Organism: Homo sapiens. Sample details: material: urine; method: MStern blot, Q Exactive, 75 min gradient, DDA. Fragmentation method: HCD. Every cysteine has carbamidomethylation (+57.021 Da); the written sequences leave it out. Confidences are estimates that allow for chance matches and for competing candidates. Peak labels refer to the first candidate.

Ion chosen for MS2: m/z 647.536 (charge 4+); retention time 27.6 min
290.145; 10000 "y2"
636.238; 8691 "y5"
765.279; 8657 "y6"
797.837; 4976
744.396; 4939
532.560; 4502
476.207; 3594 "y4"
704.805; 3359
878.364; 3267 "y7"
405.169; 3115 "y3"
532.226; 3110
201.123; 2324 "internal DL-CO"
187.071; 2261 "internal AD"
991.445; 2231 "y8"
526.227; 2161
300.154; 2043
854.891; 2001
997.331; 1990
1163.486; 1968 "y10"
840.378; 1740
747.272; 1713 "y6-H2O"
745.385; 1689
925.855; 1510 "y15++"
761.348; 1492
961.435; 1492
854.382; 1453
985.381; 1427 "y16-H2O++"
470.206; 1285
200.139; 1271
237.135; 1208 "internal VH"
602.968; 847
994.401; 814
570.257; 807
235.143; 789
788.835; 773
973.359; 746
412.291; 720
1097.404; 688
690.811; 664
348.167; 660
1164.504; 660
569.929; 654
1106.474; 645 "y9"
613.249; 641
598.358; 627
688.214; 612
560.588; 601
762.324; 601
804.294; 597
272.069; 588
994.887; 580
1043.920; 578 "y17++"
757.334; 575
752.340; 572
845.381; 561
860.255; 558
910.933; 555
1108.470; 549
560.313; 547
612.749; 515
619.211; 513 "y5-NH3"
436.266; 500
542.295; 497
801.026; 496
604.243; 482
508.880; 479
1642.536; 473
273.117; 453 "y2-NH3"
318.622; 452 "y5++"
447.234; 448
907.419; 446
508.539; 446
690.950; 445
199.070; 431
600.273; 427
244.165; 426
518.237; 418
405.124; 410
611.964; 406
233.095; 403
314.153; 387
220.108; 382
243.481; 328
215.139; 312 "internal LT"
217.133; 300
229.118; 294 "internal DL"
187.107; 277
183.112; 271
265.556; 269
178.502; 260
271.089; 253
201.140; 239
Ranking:
1. [Carbamyl]-DLTKVHTECCHGDLLECADDR: 90%
Chemical formula: C102H163N33O40S3; Residues whose order the peaks leave open: D1-K4, V5-H6, T7-H11, D20-R21